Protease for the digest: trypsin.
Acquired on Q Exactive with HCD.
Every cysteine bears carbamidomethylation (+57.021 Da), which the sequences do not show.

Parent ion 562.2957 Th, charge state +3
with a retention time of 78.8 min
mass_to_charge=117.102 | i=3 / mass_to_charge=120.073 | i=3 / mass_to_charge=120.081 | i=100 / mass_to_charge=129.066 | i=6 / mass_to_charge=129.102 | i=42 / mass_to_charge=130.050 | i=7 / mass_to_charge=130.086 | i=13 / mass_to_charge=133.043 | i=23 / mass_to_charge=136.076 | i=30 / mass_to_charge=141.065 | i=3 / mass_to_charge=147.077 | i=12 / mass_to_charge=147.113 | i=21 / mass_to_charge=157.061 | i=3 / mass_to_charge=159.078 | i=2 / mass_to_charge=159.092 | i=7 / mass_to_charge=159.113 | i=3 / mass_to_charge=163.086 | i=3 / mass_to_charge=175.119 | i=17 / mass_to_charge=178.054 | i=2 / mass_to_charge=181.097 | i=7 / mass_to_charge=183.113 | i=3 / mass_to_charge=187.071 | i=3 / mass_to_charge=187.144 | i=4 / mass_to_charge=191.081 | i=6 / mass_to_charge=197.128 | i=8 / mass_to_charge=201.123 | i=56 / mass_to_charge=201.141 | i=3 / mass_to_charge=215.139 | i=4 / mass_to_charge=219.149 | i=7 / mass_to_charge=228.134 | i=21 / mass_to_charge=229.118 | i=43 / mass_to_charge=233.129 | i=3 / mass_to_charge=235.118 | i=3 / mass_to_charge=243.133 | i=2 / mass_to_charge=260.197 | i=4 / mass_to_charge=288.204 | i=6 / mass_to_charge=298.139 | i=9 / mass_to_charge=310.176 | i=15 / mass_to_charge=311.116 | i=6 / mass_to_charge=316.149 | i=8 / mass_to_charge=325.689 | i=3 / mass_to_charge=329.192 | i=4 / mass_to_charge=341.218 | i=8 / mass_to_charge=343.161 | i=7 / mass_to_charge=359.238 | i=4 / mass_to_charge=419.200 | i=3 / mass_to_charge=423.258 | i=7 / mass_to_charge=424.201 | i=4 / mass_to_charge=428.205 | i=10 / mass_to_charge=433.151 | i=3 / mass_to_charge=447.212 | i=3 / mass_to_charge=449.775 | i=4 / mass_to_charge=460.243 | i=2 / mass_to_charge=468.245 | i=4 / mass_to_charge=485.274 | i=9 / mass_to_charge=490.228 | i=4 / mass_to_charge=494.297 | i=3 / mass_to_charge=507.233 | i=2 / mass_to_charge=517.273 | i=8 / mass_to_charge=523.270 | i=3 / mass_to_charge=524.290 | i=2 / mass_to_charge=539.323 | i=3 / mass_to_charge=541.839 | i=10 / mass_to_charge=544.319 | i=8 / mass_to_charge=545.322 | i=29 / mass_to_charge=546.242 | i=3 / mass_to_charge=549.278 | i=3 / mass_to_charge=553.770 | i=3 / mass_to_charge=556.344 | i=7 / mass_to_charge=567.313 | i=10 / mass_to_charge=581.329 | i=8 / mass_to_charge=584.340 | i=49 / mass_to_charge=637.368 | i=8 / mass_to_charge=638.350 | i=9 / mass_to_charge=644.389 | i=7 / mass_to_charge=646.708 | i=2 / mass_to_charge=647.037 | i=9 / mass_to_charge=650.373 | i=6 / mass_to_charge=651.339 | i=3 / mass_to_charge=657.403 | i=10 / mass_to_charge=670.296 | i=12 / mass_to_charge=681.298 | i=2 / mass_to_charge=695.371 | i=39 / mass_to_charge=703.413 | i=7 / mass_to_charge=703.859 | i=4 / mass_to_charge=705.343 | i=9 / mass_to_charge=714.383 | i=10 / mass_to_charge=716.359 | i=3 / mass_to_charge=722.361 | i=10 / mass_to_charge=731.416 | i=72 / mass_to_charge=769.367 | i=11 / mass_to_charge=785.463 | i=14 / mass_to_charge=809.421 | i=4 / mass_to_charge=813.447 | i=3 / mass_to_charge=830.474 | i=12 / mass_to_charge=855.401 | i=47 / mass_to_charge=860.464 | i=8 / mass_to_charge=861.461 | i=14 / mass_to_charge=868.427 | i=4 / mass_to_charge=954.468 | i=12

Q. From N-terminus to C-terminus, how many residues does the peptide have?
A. Residues: 15.

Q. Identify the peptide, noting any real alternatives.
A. KIENVFVCGGSALYK
Match confidence: 0.99

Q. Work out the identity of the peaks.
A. 120.081 [F immonium], 129.102 [y1-H2O+], 130.086 [y1-NH3+], 133.043 [C(cam) immonium], 136.076 [Y immonium], 141.065 [internal SA-H2O], 147.077 [y2-NH3++], 147.113 [y1+], 159.078 [internal SA], 215.139 [internal IE-CO], 243.133 [internal IE], 310.176 [y2+], 343.161 [internal ENV], 419.200 [y8-H2O++], 423.258 [y3+], 428.205 [y8++], 468.245 [b4-NH3+], 485.274 [b4+], 490.228 [internal ENVF], 494.297 [y4+], 556.344 [a5+], 567.313 [b5-NH3+], 581.329 [y5+], 584.340 [b5+], 638.350 [y6+], 695.371 [y7+], 703.413 [a6+], 714.383 [b6-NH3+], 731.416 [b6+], 813.447 [b7-NH3+], 830.474 [b7+], 855.401 [y8+], 954.468 [y9+]